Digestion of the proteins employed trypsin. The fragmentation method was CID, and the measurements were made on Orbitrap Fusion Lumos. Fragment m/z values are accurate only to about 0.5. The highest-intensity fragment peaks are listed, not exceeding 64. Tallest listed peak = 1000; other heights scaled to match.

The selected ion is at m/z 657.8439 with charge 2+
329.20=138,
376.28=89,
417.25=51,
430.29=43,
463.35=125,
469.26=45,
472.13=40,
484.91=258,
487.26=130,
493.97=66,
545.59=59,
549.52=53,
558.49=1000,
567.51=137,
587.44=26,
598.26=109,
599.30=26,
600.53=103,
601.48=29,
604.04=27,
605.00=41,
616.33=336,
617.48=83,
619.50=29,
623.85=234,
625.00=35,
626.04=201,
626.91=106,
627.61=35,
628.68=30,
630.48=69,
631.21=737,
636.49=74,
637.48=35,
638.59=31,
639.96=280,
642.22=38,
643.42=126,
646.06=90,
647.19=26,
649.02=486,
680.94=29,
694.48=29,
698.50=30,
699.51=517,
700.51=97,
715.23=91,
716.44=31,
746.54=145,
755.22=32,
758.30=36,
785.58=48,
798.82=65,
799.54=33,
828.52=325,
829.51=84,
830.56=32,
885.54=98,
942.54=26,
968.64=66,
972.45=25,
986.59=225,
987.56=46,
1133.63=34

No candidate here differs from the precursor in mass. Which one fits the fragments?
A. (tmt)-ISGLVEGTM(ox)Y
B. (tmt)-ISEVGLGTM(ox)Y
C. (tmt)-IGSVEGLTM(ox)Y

Result: A, (tmt)-ISGLVEGTM(ox)Y. b and y ion matches: 12 for A, 10 for B and 10 for C.

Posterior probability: 0.99
Fragment annotation: y2 at 329.20, y4 at 487.26, y5-18 at 598.26, y5-18 isotope at 599.30, b4 at 600.53, b4 isotope at 601.48, y5 at 616.33, y5 isotope at 617.48, prec-18(2+) at 649.02, b5 at 699.51, b5 isotope at 700.51, y6 at 715.23, y7 or b6 at 828.52, b7 or y8 at 885.54, b8-18 at 968.64, y9 at 972.45, b8 at 986.59, b8 isotope at 987.56, b9 at 1133.63